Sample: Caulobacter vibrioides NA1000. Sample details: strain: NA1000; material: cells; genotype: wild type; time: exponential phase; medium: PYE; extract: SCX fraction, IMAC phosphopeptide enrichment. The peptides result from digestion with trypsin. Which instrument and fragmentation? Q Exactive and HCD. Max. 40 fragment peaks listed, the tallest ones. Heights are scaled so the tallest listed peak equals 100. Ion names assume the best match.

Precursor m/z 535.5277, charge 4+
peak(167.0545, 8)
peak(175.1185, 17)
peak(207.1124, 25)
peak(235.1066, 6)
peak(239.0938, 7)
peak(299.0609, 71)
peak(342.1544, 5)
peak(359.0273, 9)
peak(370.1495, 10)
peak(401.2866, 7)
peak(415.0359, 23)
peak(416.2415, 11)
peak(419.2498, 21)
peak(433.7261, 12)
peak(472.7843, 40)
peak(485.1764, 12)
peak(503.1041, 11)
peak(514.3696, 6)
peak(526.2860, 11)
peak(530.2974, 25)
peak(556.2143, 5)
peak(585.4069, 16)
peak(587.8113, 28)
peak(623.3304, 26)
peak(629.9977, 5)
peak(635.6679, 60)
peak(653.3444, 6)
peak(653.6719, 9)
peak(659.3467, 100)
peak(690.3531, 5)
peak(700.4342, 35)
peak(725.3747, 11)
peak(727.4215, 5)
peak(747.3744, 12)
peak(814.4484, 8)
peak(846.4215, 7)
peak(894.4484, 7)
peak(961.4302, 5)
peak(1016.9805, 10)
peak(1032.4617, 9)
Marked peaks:
ion	m/z
y1 +R	175.12
y7++	416.24
y8++ +L	472.78
y9++ +D	530.30
y10++ +D	587.81
y11++ +A	623.33
y13++ +GF	725.37
y17+++	635.67
y18+++ +A	659.35
b2 +YA	235.11
b6	690.35
b7 +G	747.37
b8 +F	894.45
y6-NH3	727.42
y7-NH3	814.45
a2	207.11
Shortlist:
  YAGRLEGFADDLSTAIQRR, 99%
Mods: none
Formula: C92H147N29O30
Calculated monoisotopic mass: 2138.0869 Da
Precursor error: -2.4 ppm
Backbone bonds with an ion: 10 of 18
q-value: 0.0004
Source protein: TolQ protein (tolQ, A0A0H3CBC4)
Position in protein: 209-227
Species: Caulobacter vibrioides
Measured neutral mass: 2138.082 Da
Order not fixed by the main ion series: G3-E6, S13-R18